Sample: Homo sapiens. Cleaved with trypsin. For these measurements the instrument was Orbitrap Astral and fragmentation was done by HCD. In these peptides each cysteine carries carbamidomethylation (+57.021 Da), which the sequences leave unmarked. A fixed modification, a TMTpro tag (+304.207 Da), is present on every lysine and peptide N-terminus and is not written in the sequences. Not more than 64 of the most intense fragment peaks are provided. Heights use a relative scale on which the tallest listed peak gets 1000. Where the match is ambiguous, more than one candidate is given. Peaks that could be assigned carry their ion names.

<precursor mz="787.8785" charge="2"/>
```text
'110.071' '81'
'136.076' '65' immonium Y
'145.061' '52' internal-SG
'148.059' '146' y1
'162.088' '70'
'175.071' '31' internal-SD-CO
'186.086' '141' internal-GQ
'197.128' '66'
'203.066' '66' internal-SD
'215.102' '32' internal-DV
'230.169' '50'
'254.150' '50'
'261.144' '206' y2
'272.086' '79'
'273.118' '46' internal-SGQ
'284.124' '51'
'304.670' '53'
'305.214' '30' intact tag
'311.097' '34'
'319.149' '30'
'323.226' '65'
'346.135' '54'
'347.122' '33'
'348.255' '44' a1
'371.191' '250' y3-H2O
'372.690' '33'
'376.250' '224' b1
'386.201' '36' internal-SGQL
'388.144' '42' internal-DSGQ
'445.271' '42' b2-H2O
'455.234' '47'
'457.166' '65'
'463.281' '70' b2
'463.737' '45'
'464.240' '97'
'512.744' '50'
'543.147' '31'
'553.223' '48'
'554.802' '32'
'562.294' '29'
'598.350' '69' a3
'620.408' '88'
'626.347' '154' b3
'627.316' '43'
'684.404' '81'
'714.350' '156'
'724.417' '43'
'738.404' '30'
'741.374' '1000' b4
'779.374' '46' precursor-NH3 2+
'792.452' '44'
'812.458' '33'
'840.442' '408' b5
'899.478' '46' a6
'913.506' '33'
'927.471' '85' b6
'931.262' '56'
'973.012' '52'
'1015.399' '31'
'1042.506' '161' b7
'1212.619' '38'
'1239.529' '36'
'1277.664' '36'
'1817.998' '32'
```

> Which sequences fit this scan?
* ASYDVSDSGQLE, very high

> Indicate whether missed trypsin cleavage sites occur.
It has none.

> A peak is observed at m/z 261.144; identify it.
m/z 261.144 corresponds to y2, i.e. the last 2 residues (LE), charge 1+.

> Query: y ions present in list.
y1 and y2.

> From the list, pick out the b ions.
b1, b2, b3, b4, b5, b6 and b7.